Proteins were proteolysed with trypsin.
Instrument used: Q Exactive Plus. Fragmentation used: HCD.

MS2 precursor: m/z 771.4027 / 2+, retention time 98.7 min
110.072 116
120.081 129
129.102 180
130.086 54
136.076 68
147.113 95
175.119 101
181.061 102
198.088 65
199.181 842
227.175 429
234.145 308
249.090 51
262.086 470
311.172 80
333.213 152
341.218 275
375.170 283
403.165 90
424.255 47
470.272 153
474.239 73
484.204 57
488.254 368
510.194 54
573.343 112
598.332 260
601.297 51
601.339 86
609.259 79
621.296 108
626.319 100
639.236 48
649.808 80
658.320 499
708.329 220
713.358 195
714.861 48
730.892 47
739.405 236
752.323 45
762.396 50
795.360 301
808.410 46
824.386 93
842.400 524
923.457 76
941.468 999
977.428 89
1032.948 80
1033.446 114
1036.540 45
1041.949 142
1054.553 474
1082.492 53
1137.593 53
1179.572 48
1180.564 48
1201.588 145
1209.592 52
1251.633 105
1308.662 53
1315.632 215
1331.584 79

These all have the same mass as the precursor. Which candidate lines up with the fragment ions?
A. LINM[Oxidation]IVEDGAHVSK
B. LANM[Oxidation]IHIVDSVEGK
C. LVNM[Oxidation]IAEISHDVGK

Candidate A. The b and y ions that match come to 20 for A, 2 for B and 3 for C.

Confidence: 99%
Peak annotations: 147.11 y1; 234.15 y2; 333.21 y3; 470.27 y4; 598.33 y6; 713.36 y7; 842.40 y8; 941.47 y9; 1054.55 y10; 1201.59 y11; 601.30 y11++; 1315.63 y12; 658.32 y12++; 714.86 y13++; 227.18 b2; 341.22 b3; 488.25 b4; 601.34 b5; 1209.59 b11; 1308.66 b12; 129.10 y1-H2O; 130.09 y1-NH3; 824.39 y8-H2O; 923.46 y9-H2O; 1036.54 y10-H2O; 1137.59 y11-CH4SO; 1251.63 y12-CH4SO; 626.32 y12-CH4SO++; 649.81 y12-NH3++; 424.26 b4-CH4SO; 199.18 a2; 573.34 a5; 739.41 p-CH4SO++; 762.40 p-H2O++; 262.09 NM[Oxidation] internal; 375.17 INM[Oxidation] internal; 474.24 NM[Oxidation]IV internal; 110.07 imm(H)